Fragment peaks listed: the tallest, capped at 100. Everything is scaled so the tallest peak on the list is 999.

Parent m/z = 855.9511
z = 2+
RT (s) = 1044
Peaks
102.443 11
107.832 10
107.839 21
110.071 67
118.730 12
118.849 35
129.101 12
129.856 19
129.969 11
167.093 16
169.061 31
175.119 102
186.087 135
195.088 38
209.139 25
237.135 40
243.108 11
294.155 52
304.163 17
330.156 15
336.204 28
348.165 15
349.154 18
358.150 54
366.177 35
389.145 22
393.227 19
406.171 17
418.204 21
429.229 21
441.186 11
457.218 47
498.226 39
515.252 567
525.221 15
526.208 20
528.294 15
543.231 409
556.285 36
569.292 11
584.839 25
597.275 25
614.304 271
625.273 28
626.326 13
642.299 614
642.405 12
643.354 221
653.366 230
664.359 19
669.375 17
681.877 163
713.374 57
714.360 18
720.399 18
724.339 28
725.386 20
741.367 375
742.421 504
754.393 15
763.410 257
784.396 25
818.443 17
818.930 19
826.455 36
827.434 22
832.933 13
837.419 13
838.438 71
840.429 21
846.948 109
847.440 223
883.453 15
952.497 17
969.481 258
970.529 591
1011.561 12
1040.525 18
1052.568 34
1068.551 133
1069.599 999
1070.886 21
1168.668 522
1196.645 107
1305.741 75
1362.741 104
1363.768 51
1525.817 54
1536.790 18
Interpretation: GQYGHVVIDVKPNER
Assignment confidence: firm, 99%
PTMs: none | Molecular formula: C75H119N23O23 | Calculated monoisotopic mass: 1709.8849 Da | Matched intensity: 92% | Bond coverage: 14 of 14 | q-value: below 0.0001 | Protein: Elongation factor G (fusA, B2UMU2) | Position in protein: 527-541 | Observed mass: 1709.888 Da | Order not shown by the fragments: none
Assigned peaks: 1069.599 is y9 | 642.299 is b6 | 970.529 is y8 | 515.252 is y4 | 1168.668 is y10 | 742.421 is y6 | 543.231 is b5 | 741.367 is b7 | 614.304 is a6 | 969.481 is b9 | 763.410 is y13++ | 653.366 is y11++ | 847.440 is prec-NH3++ | 643.354 is y5 | 681.877 is y12++ | 186.087 is b2 | 1068.551 is b10 | 846.948 is prec-H2O++ | 1196.645 is b11 | 1362.741 is y12 | 175.119 is y1 | 1305.741 is y11 | 110.071 is immonium H | 713.374 is a7 | 358.150 is internal YGH | 1525.817 is y13 | 294.155 is internal GHV | 457.218 is internal YGHV | 237.135 is internal HV | 498.226 is y4-NH3 | 195.088 is internal GH | 1052.568 is y9-NH3 | 169.061 is b2-NH3 | 625.273 is b6-NH3 | 724.339 is b7-NH3 | 336.204 is internal HVV | 209.139 is internal HV-CO | 584.839 is y10++ | 389.145 is b4-NH3 | 827.434 is y14++ | 418.204 is y3 | 840.429 is y7-NH3 | 429.229 is y7++ | 725.386 is y6-NH3 | 526.208 is b5-NH3 | 393.227 is internal GHVV | 818.930 is y14-NH3++ | 349.154 is b3 | 1536.790 is b14 | 818.443 is y14-H2O++ | 304.163 is y2 | 406.171 is b4 | 167.093 is internal GH-CO | 754.393 is y13-H2O++ | 525.221 is b5-H2O | 837.419 is b8-NH3 | 626.326 is y5-NH3

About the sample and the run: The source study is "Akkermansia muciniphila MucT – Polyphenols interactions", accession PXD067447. The sample was prepared from Akkermansia muciniphila ATCC BAA-835. Sample conditions: strain: MucT (ATCC BAA-835); material: cells; medium: basal medium; treatment: vehicle control; time: 21 h. Digested with trypsin. Acquired on Orbitrap Exploris 480 with HCD.